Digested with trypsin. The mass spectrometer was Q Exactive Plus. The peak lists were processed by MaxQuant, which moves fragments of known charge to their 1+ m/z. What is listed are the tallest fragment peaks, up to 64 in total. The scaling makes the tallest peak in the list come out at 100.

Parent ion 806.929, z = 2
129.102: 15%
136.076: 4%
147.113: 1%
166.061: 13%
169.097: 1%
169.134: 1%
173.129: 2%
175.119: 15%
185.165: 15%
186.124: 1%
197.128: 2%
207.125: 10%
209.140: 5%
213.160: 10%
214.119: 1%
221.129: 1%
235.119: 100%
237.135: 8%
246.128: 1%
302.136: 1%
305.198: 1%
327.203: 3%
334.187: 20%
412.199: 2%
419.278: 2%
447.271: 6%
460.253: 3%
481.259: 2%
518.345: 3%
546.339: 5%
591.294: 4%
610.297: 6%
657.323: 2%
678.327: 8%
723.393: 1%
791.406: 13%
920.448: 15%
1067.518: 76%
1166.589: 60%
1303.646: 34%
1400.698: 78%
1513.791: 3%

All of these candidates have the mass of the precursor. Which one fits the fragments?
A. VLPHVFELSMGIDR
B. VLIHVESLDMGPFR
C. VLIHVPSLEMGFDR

A fits best.

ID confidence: 0.99
Explained peaks: [(175.119, "y(1)"), (460.253, "y(4)"), (591.294, "y(5)"), (678.327, "y(6)"), (791.406, "y(7)"), (920.448, "y(8)"), (1067.518, "y(9)"), (1166.589, "y(10)"), (1303.646, "y(11)"), (1400.698, "y(12)"), (1513.791, "y(13)"), (213.160, "b(2)"), (447.271, "b(4)"), (546.339, "b(5)"), (185.165, "a(2)"), (419.278, "a(4)"), (518.345, "a(5)"), (207.125, "int. PH-CO"), (209.140, "int. HV-CO"), (235.119, "int. PH"), (237.135, "int. HV"), (334.187, "int. PHV"), (481.259, "int. PHVF"), (610.297, "int. PHVFE")]